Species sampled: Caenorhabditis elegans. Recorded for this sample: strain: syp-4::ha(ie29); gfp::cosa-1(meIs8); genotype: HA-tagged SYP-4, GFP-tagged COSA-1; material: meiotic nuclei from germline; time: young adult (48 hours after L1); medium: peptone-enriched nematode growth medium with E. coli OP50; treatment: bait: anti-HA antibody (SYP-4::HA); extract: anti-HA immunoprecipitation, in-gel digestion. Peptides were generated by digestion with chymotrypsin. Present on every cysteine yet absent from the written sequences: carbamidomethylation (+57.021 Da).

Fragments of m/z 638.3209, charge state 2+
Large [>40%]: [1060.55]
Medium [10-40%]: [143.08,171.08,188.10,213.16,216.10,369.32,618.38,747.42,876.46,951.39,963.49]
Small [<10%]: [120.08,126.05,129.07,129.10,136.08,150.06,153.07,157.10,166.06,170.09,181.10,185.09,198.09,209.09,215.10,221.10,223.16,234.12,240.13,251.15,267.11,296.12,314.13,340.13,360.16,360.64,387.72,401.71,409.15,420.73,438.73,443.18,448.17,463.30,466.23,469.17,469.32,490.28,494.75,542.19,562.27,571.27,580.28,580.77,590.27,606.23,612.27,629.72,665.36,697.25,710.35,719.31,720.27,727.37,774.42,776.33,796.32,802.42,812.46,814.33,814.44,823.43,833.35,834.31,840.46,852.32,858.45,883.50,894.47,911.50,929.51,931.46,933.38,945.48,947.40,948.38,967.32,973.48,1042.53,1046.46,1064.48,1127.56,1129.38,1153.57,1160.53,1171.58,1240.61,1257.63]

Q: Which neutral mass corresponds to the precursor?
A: It is 1274.627 Da, since (m/z − 1.00728) × 2 gives that value.

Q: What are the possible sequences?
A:
  NTPSEEKRIAM, probability 99%

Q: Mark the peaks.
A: 150.06 y1; 157.10 int. PS-CO; 185.09 int. PS; 188.10 a2; 198.09 b2-H2O; 216.10 b2; 221.10 y2; 296.12 b3-NH3; 314.13 int. PSE; 438.73 y7^2; 443.18 int. PSEE; 469.32 int. KRIA; 490.28 y4; 571.27 int. PSEEK; 618.38 y5; 727.37 int. PSEEKR; 747.42 y6; 858.45 y7-H2O; 876.46 y7; 945.48 y8-H2O; 963.49 y8; 1042.53 y9-H2O; 1060.55 y9

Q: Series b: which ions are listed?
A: b2.

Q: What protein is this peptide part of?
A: Vitellogenin-6 (vit-6, P18948), residues 962 to 972.

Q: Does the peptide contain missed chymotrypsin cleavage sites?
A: No, none.

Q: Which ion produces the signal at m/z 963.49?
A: The ion y8 accounts for m/z 963.49: the last 8 residues (SEEKRIAM), charge 1+.